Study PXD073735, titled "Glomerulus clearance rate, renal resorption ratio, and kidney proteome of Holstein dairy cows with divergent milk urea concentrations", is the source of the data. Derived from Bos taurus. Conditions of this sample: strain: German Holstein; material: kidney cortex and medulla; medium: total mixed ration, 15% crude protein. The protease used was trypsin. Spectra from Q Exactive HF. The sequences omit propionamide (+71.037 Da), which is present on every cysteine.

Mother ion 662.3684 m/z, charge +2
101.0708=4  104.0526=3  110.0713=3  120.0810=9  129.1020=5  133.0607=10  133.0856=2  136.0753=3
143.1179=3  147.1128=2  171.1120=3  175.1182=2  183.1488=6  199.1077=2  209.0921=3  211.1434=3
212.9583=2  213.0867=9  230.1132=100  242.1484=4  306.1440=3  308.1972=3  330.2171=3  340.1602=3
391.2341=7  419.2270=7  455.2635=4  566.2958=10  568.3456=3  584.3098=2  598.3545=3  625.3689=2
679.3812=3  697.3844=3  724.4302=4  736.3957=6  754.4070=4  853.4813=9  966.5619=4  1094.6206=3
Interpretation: EPPLFLGVLQPN
Probability correct: 99%
Competing matches: none in contention
Explained intensity: 85%
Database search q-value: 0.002
Protein match: Adipocyte plasma membrane-associated protein (APMAP, Q3T0E5)
Protein positions: 73-84
Measured neutral mass: 1322.722 Da
Cleavage: one end was not made by the enzyme
Explained peaks:
  230.1132 y2
  566.2958 b5-H2O
  133.0607 y1
  120.0810 Imm-F
  213.0867 y2-NH3
  853.4813 b8
  419.2270 b4-H2O
  183.1488 internal PL-CO
  736.3957 b7-H2O
  455.2635 internal PPLF
  101.0708 Imm-Q
  754.4070 b7
  966.5619 b9
  242.1484 internal LQ
  340.1602 y3-H2O
  306.1440 b3-H2O
  679.3812 b6-H2O
  1094.6206 b10
  209.0921 b2-H2O
  171.1120 internal LG
  568.3456 internal PPLFL
  211.1434 internal PL
  143.1179 internal LG-CO
  308.1972 internal PPL
  697.3844 b6
  199.1077 a2
  584.3098 b5
  625.3689 internal PPLFLG